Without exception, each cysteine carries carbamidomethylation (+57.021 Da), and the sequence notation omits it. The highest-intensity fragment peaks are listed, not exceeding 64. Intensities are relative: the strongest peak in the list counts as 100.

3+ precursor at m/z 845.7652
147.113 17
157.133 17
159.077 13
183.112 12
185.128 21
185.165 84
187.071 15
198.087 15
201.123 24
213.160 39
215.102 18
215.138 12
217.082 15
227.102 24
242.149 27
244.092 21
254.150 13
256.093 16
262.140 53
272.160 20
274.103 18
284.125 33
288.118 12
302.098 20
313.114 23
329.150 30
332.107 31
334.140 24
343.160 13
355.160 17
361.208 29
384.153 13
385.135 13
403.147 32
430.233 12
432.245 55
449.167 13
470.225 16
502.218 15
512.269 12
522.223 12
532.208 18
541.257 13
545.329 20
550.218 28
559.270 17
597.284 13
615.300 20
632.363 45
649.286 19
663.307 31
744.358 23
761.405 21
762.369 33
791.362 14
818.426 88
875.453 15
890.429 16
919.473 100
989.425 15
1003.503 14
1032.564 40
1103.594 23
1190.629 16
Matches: {"IVTDDAFLQVDQSAITGESLAVDK": 0.99}
Molecular formula: C110H179N27O41 | Calculated mass: 2534.2752 Da | Precursor mass error: -0.6 ppm | Intensity explained: 74% | Source protein: Plasma membrane ATPase (MMYC01_206915, A0A175VWV0) | Protein positions: 216-239 | Observed mass: 2534.274 Da
Fragment ions: 147.113: y(1); 157.133: AI-CO internal; 159.077: SA internal; 183.112: VT-H2O internal; 185.128: AI internal; 185.165: a(2); 187.071: DA internal; 201.123: VT internal; 213.160: b(2); 215.102: VD internal; 215.138: IT internal; 217.082: TD internal; 242.149: LQ internal; 244.092: DQ internal; 254.150: SAI-H2O internal; 256.093: GES-H2O internal; 262.140: y(2); 272.160: SAI internal; 274.103: GES internal; 288.118: TGE internal; 302.098: DDA internal; 332.107: TDD internal; 334.140: DAF internal; 343.160: QVD internal; 361.208: y(3); 403.147: TDDA internal; 432.245: y(4); 449.167: DDAF internal; 545.329: y(5); 597.284: b(6)-H2O; 615.300: b(6); 632.363: y(6); 744.358: b(7)-H2O; 761.405: y(7); 762.369: b(7); 818.426: y(8); 875.453: b(8); 919.473: y(9); 1003.503: b(9); 1032.564: y(10); 1103.594: y(11); 1190.629: y(12)

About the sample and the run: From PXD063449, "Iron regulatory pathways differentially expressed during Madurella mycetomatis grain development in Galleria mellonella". Sample source (organism): Madurella mycetomatis. Experimental condition: strain: MM55; material: mycelia; treatment: iron limitation; time: 7 days; medium: iron-deplete yeast nitrogen base with glucose and glutamine, pH 6.5; extract: SDS lysate, FASP tryptic digest. Digestion enzyme: trypsin. The instrument was Q Exactive, and the fragmentation method was HCD.